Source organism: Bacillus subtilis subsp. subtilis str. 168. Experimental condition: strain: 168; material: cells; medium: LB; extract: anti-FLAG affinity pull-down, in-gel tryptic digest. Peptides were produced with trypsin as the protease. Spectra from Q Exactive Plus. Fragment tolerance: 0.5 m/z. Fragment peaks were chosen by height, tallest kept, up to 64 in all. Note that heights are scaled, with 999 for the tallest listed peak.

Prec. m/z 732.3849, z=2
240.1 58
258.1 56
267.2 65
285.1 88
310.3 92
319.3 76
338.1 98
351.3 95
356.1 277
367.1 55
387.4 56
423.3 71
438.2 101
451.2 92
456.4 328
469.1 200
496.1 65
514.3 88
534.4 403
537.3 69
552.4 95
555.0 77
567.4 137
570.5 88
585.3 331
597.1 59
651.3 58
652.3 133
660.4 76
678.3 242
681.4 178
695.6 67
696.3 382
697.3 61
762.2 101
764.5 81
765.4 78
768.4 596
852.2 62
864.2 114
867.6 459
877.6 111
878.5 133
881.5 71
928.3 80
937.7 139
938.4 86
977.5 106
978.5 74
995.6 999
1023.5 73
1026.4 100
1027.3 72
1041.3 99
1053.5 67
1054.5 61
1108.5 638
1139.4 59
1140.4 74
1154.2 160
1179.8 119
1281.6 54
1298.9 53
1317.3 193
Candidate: [+42.0106]-ELAIQVSEELYK [fair, 80%]; else other [speculative, 20%]
Measured neutral mass: 1462.755 Da
Fragment assignments:
267.2,b2-H2O
285.1,b2
310.3,y2
338.1,b3-H2O
356.1,b3
423.3,y3
451.2,b4-H2O
469.1,b4
552.4,y4
555.0,y9 2+
597.1,b5
678.3,b6-H2O
681.4,y5
696.3,b6
697.3,b6 iso1
768.4,y6
867.6,y7
977.5,y8-H2O
995.6,y8
1023.5,b9-H2O
1041.3,b9
1108.5,y9
1179.8,y10